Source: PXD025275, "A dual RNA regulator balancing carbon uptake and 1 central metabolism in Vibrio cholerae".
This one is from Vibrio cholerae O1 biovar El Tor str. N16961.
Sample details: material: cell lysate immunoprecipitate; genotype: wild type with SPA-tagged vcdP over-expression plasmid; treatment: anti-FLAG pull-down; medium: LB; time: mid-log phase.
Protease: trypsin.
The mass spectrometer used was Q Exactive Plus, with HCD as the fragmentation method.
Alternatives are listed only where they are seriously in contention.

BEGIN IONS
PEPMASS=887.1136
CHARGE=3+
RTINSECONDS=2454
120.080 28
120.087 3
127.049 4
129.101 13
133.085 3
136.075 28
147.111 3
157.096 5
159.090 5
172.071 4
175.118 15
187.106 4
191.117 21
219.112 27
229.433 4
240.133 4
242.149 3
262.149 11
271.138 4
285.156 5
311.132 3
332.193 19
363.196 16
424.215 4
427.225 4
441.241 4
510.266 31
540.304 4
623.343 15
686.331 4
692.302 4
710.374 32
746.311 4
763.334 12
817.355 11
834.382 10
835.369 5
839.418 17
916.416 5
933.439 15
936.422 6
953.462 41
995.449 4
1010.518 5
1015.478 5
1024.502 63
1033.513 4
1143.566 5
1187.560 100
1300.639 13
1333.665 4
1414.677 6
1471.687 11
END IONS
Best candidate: AFIMDNAAVVGVGNIYANESLFTSR
Probability correct: 99%
PTMs: none
Chemical formula: C118H183N31O37S
Calculated monoisotopic mass: 2658.3112 Da
Source protein: Formamidopyrimidine-DNA glycosylase (mutM, Q9KVC5)
Protein positions: 156-180
Species: Vibrio cholerae
Observed mass: 2658.319 Da
Stretches of unproven order: A1-F2, M4-N6, V10-V12
Matched peaks: {"immonium F": 120.080, "VG-CO internal": 129.101, "immonium Y": 136.075, "VG internal": 157.096, "GN internal": 172.071, "y1": 175.118, "a2": 191.117, "b2": 219.112, "AAV internal": 242.149, "y2": 262.149, "VGN internal": 271.138, "GNI internal": 285.156, "b3": 332.193, "y3": 363.196, "y4": 510.266, "y5": 623.343, "b6": 692.302, "y6": 710.374, "b7-NH3": 746.311, "b7": 763.334, "b8-NH3": 817.355, "b8": 834.382, "y7": 839.418, "b9-NH3": 916.416, "b9": 933.439, "y8-NH3": 936.422, "y8": 953.462, "b10-NH3": 1015.478, "y9": 1024.502, "y10": 1187.560, "y11": 1300.639, "y12": 1414.677, "y13": 1471.687}